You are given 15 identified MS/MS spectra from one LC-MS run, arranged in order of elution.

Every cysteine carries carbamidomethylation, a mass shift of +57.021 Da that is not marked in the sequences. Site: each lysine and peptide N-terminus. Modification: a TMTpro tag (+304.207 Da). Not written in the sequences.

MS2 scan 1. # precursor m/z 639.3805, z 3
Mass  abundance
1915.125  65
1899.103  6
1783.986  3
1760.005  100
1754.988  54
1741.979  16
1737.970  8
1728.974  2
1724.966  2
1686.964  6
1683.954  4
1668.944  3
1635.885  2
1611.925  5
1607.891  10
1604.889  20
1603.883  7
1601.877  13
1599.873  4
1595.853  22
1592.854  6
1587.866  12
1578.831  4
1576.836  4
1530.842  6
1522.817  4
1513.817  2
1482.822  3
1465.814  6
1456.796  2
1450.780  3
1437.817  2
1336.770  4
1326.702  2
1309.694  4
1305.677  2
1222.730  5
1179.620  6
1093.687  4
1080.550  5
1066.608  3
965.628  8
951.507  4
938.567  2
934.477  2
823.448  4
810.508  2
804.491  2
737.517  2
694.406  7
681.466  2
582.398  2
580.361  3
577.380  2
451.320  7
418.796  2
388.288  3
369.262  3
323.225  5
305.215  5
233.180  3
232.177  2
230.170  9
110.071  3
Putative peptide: KVEQENEK (confidence 0.90)
Calculated monoisotopic mass: 1915.1196 Da
Interpreted peaks: y1 (451.32), y2 (580.36), y3 (694.41), y4 (823.45), y5 (951.51), y6 (1080.55), y7 (1179.62), b1 (737.52), b1(2+) (369.26), b2(2+) (418.80), b3 (965.63), b4 (1093.69), b5 (1222.73), b6 (1336.77), b7 (1465.81), y5-NH3 (934.48), a7 (1437.82), intact tag (305.22)

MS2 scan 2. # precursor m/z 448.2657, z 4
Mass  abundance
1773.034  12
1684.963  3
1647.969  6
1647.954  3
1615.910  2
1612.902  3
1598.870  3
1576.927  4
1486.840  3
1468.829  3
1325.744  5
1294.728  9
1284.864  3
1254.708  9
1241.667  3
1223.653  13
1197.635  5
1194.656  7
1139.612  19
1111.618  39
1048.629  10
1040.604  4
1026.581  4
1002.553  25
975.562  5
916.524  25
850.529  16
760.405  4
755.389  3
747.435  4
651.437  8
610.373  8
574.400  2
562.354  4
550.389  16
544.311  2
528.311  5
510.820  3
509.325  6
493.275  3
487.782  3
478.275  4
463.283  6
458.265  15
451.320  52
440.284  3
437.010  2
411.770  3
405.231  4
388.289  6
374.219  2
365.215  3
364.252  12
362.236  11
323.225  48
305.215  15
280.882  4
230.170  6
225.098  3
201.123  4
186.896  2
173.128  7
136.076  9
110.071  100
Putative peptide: LREPDSHTVK (confidence 0.99)
Calculated monoisotopic mass: 1789.0343 Da
Interpreted peaks: y1 (451.32), y2 (550.39), y3 (651.44), y7(2+) (544.31), b2 (574.40), b5(2+) (458.27), b6 (1002.55), b7 (1139.61), a7 (1111.62), internal-TV-CO (173.13), internal-TV (201.12), internal-SH (225.10), immonium H (110.07), intact tag (305.22)

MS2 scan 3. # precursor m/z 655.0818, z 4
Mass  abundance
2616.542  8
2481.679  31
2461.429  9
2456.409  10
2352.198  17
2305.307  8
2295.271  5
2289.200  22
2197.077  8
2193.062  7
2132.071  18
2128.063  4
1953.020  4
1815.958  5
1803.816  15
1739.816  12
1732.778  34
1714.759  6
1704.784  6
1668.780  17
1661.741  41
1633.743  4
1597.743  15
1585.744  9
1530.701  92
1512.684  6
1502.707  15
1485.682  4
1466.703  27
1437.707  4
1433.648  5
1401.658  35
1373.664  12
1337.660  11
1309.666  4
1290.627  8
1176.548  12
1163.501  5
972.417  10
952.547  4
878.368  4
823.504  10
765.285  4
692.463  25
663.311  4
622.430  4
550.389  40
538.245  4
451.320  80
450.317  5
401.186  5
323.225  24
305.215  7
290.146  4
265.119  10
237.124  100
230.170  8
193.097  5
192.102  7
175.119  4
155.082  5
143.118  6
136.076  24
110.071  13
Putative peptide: TYPGVM[+15.9949]HSSCPQEMAAVK (confidence 0.90)
Calculated monoisotopic mass: 2616.2995 Da
Interpreted peaks: y1 (451.32), y2 (550.39), y4 (692.46), y5 (823.50), y6 (952.55), internal-PGVM[+15.9949] (401.19), internal-PGVM[+15.9949]H (538.25), immonium H (110.07), immonium Y (136.08), intact tag (305.22)

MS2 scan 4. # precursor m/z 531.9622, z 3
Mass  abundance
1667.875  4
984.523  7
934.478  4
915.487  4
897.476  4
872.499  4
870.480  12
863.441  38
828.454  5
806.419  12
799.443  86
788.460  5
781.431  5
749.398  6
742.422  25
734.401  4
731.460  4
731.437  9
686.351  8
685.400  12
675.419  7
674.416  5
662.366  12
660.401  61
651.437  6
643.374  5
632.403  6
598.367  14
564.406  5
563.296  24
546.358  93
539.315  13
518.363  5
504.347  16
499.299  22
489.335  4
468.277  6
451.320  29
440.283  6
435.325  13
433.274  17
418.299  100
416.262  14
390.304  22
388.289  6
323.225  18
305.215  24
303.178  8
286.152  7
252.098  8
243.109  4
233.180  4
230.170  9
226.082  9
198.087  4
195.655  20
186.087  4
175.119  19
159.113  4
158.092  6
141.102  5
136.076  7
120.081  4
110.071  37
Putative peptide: IQNAGGSVM[+15.9949]IQR (confidence 0.99)
Calculated monoisotopic mass: 1592.8629 Da
Interpreted peaks: y1 (175.12), y2 (303.18), y3 (416.26), y4 (563.30), y5 (662.37), y6 (749.40), y7 (806.42), y8 (863.44), y9 (934.48), b1 (418.30), b2 (546.36), b3 (660.40), b4 (731.44), b5 (788.46), y1-NH3 (158.09), y2-NH3 (286.15), y4-CH4SO (499.30), y5-CH4SO (598.37), y6-CH4SO (685.40), y7-CH4SO (742.42), y8-CH4SO (799.44), y9-CH4SO (870.48), y10-CH4SO (984.52), b3-NH3 (643.37), b6-NH3 (828.45), b7-NH3 (915.49), a1 (390.30), a2 (518.36), a3 (632.40), internal-NA (186.09), internal-QN (243.11), intact tag (305.22)

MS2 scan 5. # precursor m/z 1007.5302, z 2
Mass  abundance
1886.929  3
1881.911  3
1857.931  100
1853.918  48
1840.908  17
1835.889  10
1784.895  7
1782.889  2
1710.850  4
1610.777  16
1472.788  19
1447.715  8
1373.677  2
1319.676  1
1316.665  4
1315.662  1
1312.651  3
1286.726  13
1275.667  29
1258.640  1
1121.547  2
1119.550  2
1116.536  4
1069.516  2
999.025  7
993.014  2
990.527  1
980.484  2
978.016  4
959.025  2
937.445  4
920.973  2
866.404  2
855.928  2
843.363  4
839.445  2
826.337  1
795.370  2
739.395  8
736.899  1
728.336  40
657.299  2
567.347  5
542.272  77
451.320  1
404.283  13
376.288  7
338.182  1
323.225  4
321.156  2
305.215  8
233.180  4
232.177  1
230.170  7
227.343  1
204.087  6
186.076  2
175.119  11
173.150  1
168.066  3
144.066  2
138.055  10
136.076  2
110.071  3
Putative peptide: VYGDKDADGFYR (confidence 0.99)
Calculated monoisotopic mass: 2013.0453 Da
Interpreted peaks: y1 (175.12), y2 (338.18), y4 (542.27), y5 (657.30), y6 (728.34), y7 (843.36), y8 (1275.67), y10 (1447.72), y11 (1610.78), b1 (404.28), b2 (567.35), b4 (739.40), b6 (1286.73), b8 (1472.79), b8(2+) (736.90), y2-NH3 (321.16), y7-NH3 (826.34), y8-NH3 (1258.64), y9-NH3 (1373.68), a1 (376.29), prec-NH3(2+) (999.03), immonium Y (136.08), intact tag (305.22)

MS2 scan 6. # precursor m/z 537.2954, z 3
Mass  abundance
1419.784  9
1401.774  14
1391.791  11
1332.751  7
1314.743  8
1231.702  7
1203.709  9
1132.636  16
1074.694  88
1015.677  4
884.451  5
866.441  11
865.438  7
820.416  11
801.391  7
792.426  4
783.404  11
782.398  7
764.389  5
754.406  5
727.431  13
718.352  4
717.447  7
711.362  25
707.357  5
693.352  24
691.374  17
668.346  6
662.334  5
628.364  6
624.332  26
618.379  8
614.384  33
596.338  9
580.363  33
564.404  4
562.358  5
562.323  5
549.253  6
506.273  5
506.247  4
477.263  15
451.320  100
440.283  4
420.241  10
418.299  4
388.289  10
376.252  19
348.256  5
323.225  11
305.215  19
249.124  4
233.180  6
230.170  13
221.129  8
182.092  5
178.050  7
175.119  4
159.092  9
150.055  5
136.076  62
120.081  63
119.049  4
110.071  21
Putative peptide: DGFSATFEK (confidence 0.99)
Calculated monoisotopic mass: 1608.8645 Da
Interpreted peaks: y1 (451.32), y2 (580.36), y3 (727.43), b1 (420.24), b2 (477.26), b3 (624.33), b4 (711.36), b5 (782.40), y2-H2O (562.36), b4-H2O (693.35), b5-H2O (764.39), b6-H2O (865.44), a3 (596.34), a5 (754.41), immonium F (120.08), intact tag (305.22)

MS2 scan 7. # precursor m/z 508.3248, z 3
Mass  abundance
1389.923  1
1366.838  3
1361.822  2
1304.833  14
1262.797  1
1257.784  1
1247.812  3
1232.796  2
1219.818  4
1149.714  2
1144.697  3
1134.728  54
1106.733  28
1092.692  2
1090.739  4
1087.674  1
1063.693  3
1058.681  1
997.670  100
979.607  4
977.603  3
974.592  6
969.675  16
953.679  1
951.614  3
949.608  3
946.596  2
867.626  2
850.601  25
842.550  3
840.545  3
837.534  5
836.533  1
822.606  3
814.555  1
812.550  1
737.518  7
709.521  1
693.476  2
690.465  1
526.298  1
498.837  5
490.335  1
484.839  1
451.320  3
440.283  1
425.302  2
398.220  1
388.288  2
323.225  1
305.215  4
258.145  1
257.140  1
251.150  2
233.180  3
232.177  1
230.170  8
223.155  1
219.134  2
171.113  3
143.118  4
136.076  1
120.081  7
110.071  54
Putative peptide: KLFHLGLS (confidence 0.99)
Calculated monoisotopic mass: 1521.9528 Da
Interpreted peaks: y2 (219.13), y5 (526.30), b1 (737.52), b2 (850.60), b3 (997.67), b4 (1134.73), b5 (1247.81), b6 (1304.83), y3-H2O (258.15), b3-H2O(2+) (490.34), a1 (709.52), a2 (822.61), a3 (969.68), a4 (1106.73), a5 (1219.82), internal-LG-CO (143.12), internal-LG (171.11), internal-HL-CO (223.16), internal-HL (251.15), internal-LFH (398.22), immonium H (110.07), immonium F (120.08), intact tag (305.22)

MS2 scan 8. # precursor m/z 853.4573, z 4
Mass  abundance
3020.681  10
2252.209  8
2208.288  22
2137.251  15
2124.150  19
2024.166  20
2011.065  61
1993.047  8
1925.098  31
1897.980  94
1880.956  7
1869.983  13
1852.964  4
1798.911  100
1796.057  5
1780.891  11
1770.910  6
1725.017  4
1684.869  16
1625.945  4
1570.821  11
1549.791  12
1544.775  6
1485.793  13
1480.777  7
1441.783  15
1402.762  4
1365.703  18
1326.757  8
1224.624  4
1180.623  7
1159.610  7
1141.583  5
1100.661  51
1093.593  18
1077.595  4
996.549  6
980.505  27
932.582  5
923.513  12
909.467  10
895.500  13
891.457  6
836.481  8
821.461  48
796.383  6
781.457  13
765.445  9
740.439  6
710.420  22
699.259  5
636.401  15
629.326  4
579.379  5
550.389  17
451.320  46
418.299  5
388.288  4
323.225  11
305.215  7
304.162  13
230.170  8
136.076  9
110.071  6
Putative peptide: TDFKPEDENNVLIQYTNACVK (confidence 0.99)
Calculated monoisotopic mass: 3409.8009 Da
Interpreted peaks: y1 (451.32), y2 (550.39), y3 (710.42), y4 (781.46), y5 (895.50), y6 (996.55), y7 (1159.61), b4 (1100.66), b6 (1326.76), b7 (1441.78), b8 (1570.82), b9 (1684.87), b10 (1798.91), b11 (1897.98), b12 (2011.07), b13 (2124.15), b14 (2252.21), b10-H2O (1780.89), b11-NH3 (1880.96), b12-H2O (1993.05), a10 (1770.91), a11 (1869.98), internal-PEDENN (699.26), immonium Y (136.08), intact tag (305.22)

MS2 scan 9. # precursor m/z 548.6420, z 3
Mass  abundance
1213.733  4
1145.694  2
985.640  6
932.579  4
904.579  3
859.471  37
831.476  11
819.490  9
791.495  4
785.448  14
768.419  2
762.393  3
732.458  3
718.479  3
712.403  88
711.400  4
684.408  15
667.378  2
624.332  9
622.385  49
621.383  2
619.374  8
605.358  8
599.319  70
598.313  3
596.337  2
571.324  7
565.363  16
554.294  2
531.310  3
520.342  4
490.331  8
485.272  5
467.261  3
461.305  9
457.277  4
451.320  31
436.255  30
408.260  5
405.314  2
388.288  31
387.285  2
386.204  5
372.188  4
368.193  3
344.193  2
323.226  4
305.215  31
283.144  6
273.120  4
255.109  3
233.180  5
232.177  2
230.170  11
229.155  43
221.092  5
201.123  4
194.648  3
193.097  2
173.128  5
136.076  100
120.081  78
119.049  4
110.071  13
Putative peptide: MYLFYGNK (confidence 0.99)
Calculated monoisotopic mass: 1642.9038 Da
Interpreted peaks: y1 (451.32), y2 (565.36), y3 (622.39), y4 (785.45), b1 (436.26), b2 (599.32), b3 (712.40), b4 (859.47), y3-NH3 (605.36), y4-NH3 (768.42), a1 (408.26), a2 (571.32), a3 (684.41), a4 (831.48), internal-YG-CO (193.10), internal-YG (221.09), immonium F (120.08), immonium Y (136.08), intact tag (305.22)

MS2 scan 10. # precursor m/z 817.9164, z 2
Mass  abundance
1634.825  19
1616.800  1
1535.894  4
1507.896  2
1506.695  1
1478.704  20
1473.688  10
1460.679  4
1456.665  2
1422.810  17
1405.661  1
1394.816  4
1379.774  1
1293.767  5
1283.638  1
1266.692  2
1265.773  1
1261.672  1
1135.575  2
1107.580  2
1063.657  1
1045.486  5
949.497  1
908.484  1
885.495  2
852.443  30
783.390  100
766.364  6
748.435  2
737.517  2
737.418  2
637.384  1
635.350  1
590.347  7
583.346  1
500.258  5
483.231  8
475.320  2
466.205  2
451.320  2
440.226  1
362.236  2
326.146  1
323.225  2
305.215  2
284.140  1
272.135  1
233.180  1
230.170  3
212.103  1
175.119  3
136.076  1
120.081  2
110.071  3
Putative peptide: GLDFDPWPNNR (confidence 0.99)
Calculated monoisotopic mass: 1633.8173 Da
Interpreted peaks: y1 (175.12), y4 (500.26), y6 (783.39), y8 (1045.49), b1 (362.24), b2 (475.32), b3 (590.35), b4 (737.42), b5 (852.44), b6 (949.50), b7 (1135.58), y2-NH3 (272.14), y4-NH3 (483.23), y6-NH3 (766.36), a7 (1107.58), prec (1634.83), internal-PN (212.10), internal-PW (284.14), internal-PNN (326.15), immonium F (120.08), intact tag (305.22)

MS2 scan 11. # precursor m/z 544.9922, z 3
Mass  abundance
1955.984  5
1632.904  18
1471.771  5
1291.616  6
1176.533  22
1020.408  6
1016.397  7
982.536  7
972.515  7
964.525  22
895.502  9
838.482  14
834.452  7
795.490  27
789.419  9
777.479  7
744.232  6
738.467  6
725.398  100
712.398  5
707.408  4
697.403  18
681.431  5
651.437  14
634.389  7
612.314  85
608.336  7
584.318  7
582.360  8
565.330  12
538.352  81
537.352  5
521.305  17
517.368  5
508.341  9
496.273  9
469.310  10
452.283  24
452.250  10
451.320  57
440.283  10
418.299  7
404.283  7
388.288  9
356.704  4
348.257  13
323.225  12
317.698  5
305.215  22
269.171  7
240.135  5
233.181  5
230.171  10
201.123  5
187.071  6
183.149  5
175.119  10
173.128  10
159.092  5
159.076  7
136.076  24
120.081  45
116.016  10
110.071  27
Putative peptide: FCLIGSLSK (confidence 0.99)
Calculated monoisotopic mass: 1631.9566 Da
Interpreted peaks: y1 (451.32), y2 (538.35), y3 (651.44), y4 (738.47), y5 (795.49), b1 (452.28), b2 (612.31), b3 (725.40), b4 (838.48), b5 (895.50), b6 (982.54), y5-H2O (777.48), b6-H2O (964.53), a2 (584.32), a3 (697.40), internal-SL-CO (173.13), internal-SL (201.12), immonium F (120.08), intact tag (305.22)

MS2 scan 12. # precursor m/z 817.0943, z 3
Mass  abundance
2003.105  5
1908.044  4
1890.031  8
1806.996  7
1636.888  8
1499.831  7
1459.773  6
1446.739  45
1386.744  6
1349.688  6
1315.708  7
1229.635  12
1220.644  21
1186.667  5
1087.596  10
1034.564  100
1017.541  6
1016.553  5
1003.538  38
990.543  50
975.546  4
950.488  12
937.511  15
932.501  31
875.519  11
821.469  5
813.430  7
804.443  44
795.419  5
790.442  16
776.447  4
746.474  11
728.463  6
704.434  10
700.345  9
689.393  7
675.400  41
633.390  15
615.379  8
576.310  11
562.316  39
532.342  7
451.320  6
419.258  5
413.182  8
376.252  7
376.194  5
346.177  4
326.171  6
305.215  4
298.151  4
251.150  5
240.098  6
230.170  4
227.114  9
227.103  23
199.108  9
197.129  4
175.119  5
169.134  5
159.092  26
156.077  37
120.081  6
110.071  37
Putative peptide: AGELEQAPEWPFTLSISNR (confidence 0.99)
Calculated monoisotopic mass: 2448.2610 Da
Interpreted peaks: y1 (175.12), y3 (376.19), y5 (576.31), y6 (689.39), y7 (790.44), y8 (937.51), y9 (1034.56), y10 (1220.64), y11 (1349.69), y12 (1446.74), b1 (376.25), b3 (562.32), b4 (675.40), b5 (804.44), b6 (932.50), b7 (1003.54), b9 (1229.64), y9-H2O (1016.55), y9-NH3 (1017.54), a5 (776.45), a7 (975.55), internal-PE-CO (199.11), internal-PE (227.10), internal-PFT (346.18), internal-PEW (413.18), immonium F (120.08), immonium W (159.09), intact tag (305.22)

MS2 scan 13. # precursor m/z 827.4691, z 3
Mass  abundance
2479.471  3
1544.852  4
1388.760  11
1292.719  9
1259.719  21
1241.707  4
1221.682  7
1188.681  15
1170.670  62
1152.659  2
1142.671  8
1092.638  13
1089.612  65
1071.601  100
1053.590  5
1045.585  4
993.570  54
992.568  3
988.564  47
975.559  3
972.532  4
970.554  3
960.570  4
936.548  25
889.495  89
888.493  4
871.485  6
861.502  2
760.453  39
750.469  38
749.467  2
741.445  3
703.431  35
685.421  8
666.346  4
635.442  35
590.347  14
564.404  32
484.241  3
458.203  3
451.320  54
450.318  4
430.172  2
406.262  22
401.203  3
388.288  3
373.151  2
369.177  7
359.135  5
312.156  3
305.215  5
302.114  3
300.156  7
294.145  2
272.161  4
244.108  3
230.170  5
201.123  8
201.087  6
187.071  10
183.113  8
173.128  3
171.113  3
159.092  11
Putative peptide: TPSLGEVTVAEVGWDALK (confidence 0.99)
Calculated monoisotopic mass: 2479.3819 Da
Interpreted peaks: y1 (451.32), y2 (564.40), y3 (635.44), y4 (750.47), y5 (936.55), y6 (993.57), y7 (1092.64), y8 (1221.68), y9 (1292.72), b1 (406.26), b3 (590.35), b4 (703.43), b5 (760.45), b6 (889.50), b7 (988.56), b8 (1089.61), b9 (1188.68), b10 (1259.72), b11 (1388.76), b13 (1544.85), y6-H2O (975.56), b4-H2O (685.42), b6-H2O (871.49), b7-H2O (970.55), b8-H2O (1071.60), b9-H2O (1170.67), b10-H2O (1241.71), a6 (861.50), a7 (960.57), internal-LG (171.11), internal-SL-CO (173.13), internal-SL-H2O (183.11), internal-GE (187.07), internal-AE (201.09), internal-SL (201.12), internal-GW (244.11), internal-TVA (272.16), internal-LGE (300.16), internal-WD (302.11), internal-GWD (359.14), internal-WDA (373.15), internal-TVAE (401.20), internal-GWDA (430.17), internal-VGWD (458.20), internal-PSLGE (484.24), immonium W (159.09), intact tag (305.22)

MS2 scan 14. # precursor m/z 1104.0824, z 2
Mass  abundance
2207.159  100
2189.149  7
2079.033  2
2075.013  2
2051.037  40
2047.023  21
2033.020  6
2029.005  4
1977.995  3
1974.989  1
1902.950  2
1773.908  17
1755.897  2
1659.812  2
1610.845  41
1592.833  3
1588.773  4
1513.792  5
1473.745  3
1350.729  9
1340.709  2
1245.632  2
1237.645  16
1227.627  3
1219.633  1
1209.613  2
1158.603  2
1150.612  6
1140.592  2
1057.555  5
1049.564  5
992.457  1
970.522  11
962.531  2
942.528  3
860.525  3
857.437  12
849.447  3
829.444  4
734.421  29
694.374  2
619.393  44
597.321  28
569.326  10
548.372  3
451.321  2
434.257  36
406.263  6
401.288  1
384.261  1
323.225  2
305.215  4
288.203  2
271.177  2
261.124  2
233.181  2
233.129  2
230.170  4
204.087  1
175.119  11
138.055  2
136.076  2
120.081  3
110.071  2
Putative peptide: EYPYLSTSLDDAFLLR (confidence 0.99)
Calculated monoisotopic mass: 2206.1482 Da
Interpreted peaks: y1 (175.12), y2 (288.20), y3 (401.29), y5 (619.39), y6 (734.42), y7 (849.45), y8 (962.53), y9 (1049.56), y10 (1150.61), y11 (1237.65), y12 (1350.73), y13 (1513.79), y14 (1610.85), y15 (1773.91), b1 (434.26), b2 (597.32), b3 (694.37), b4 (857.44), b5 (970.52), b6 (1057.56), b7 (1158.60), b8 (1245.63), b10 (1473.75), b11 (1588.77), b12 (1659.81), y2-NH3 (271.18), y3-NH3 (384.26), y11-H2O (1219.63), y14-H2O (1592.83), y15-H2O (1755.90), b7-H2O (1140.59), b8-H2O (1227.63), b9-H2O (1340.71), a1 (406.26), a2 (569.33), a4 (829.44), a5 (942.53), prec (2207.16), internal-YP-CO (233.13), internal-YP (261.12), immonium F (120.08), immonium Y (136.08), intact tag (305.22)

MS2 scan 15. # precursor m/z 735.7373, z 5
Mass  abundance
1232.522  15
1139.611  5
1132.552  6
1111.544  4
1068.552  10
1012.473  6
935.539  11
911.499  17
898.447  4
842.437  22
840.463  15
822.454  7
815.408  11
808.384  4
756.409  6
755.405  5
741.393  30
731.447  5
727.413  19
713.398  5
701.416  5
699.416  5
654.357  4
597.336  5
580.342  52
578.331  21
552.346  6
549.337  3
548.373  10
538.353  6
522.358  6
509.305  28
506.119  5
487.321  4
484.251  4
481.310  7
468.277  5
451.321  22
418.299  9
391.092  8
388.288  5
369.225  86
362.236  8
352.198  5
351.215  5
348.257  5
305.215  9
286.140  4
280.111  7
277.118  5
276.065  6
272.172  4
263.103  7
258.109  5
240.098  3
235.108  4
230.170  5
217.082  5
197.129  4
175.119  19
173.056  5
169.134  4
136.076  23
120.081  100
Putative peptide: GFAFDCDDVNFTTDNLCFVGLM[+15.9949]SMIDPPR (confidence 0.85)
Calculated monoisotopic mass: 3673.6522 Da
Interpreted peaks: y1 (175.12), y2 (272.17), y3 (369.23), y4 (484.25), y5 (597.34), y7 (815.41), y10 (1132.55), b1 (362.24), b2 (509.31), b3 (580.34), b4 (727.41), b5 (842.44), b8 (1232.52), y3-H2O (351.22), y3-NH3 (352.20), y8-CH4SO (898.45), y10-CH4SO (1068.55), a2 (481.31), a3 (552.35), a4 (699.42), internal-TD (217.08), internal-FD-CO (235.11), internal-FD (263.10), internal-DC (276.07), internal-DCD (391.09), internal-DCDD (506.12), immonium F (120.08), intact tag (305.22)

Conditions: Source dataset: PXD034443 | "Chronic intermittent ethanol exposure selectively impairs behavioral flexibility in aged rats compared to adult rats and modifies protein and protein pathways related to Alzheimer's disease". Sample from Rattus norvegicus. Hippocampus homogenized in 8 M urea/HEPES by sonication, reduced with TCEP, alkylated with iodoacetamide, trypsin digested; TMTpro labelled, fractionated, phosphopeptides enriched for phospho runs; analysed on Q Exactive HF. Conditions of this sample: material: hippocampus; time: young adult (8 weeks old at start); tmt mix: ethanol gavage and water gavage rats; fraction: 2. Peptides were generated by digestion with trypsin. Instrument of acquisition: Q Exactive HF.